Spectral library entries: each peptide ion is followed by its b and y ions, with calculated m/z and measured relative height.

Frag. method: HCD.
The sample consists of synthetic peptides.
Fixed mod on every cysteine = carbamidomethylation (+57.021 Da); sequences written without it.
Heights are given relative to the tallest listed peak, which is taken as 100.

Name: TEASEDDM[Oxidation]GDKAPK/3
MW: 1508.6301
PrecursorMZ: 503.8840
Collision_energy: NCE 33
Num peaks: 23
147.113 10 y1
222.152 1 y4^2
231.098 97 b2
244.166 66 y2
302.135 9 b3
308.177 1 y6^2
315.203 19 y3
381.694 11 y7^2
389.167 1 b4
439.208 11 y8^2
443.298 22 y4
496.721 24 y9^2
558.325 3 y5
561.243 21 y10^2
604.759 60 y11^2
615.346 19 y6
640.277 100 y12^2
704.798 10 y13^2
762.381 11 y7
877.408 10 y8
992.435 16 y9
1121.478 5 y10
1208.510 2 y11

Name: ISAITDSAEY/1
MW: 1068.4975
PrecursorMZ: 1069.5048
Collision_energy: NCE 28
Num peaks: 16
201.123 9 b2
272.160 100 b3
311.124 18 y2
382.161 10 y3
385.245 60 b4
469.193 12 y4
486.292 39 b5
584.220 7 y5
601.319 54 b6
685.268 52 y6
688.351 44 b7
759.388 60 b8
798.352 11 y7
869.389 7 y8
888.431 58 b9
956.421 4 y9

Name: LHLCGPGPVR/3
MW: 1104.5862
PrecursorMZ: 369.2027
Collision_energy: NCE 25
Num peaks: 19
175.119 15 y1
186.124 21 y3^2
251.150 25 b2
262.636 2 b4^2
263.161 37 y5^2
274.187 9 y2
291.147 3 b5^2
291.672 3 y6^2
339.673 3 b6^2
364.234 14 b3
368.184 1 b7^2
371.240 76 y3
428.262 100 y4
496.758 1 y9^2
524.265 4 b4
525.314 29 y5
581.286 64 b5
582.336 6 y6
735.361 4 b7

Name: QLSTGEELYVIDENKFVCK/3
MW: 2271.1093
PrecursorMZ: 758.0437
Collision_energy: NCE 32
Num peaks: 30
136.075 78 imm Y
147.113 21 y1
242.150 30 b2
307.143 69 y2
329.182 8 b3
406.212 28 y3
520.247 12 y8^2
553.280 30 y4
576.790 24 y9^2
616.294 7 b6
626.324 21 y10^2
681.375 13 y5
707.855 23 y11^2
745.336 9 b7
764.397 12 y12^2
795.418 21 y6
828.919 17 y13^2
858.420 5 b8
893.440 11 y14^2
921.951 23 y15^2
924.461 32 y7
972.475 5 y16^2
1015.991 8 y17^2
1021.484 7 b9
1039.488 83 y8
1072.533 5 y18^2
1152.572 100 y9
1233.636 6 b11
1251.640 58 y10
1414.703 32 y11

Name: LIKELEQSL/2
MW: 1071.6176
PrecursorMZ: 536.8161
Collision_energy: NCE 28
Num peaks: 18
132.102 37 y1
219.134 81 y2
227.175 30 b2
347.193 9 y3
355.270 4 b3
363.723 2 b6^2
427.753 13 b7^2
471.269 9 b8^2
476.235 5 y4
484.313 13 b4
589.319 2 y5
597.397 19 b5
718.362 1 y6
726.440 27 b6
846.457 100 y7
854.498 35 b7
941.530 19 b8
959.541 17 y8

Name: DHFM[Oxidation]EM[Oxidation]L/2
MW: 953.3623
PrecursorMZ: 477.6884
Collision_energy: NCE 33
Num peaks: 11
132.102 40 y1
253.093 100 b2
274.102 12 b4^2
279.137 12 y2
338.623 34 b5^2
400.162 55 b3
408.180 1 y3
412.141 29 b6^2
547.197 59 b4
676.240 95 b5
823.275 15 b6

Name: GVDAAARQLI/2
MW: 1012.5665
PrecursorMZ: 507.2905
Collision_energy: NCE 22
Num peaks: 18
132.102 68 y1
157.097 43 b2
245.186 19 y2
272.124 50 b3
336.214 5 y6^2
343.161 29 b4
385.201 45 b8^2
414.198 28 b5
429.246 21 y8^2
441.743 70 b9^2
485.235 11 b6
529.346 24 y4
600.383 68 y5
641.337 20 b7
671.420 76 y6
742.457 35 y7
769.395 57 b8
857.484 100 y8

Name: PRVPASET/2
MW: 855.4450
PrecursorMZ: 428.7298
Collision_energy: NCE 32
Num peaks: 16
120.066 100 y1
225.645 5 b4^2
249.108 2 y2
254.161 42 b2
261.163 11 b5^2
304.679 9 b6^2
336.140 2 y3
353.230 35 b3
369.201 5 b7^2
450.282 4 b4
504.230 3 y5
521.319 88 b5
603.298 2 y6
608.352 75 b6
737.394 75 b7
759.400 3 y7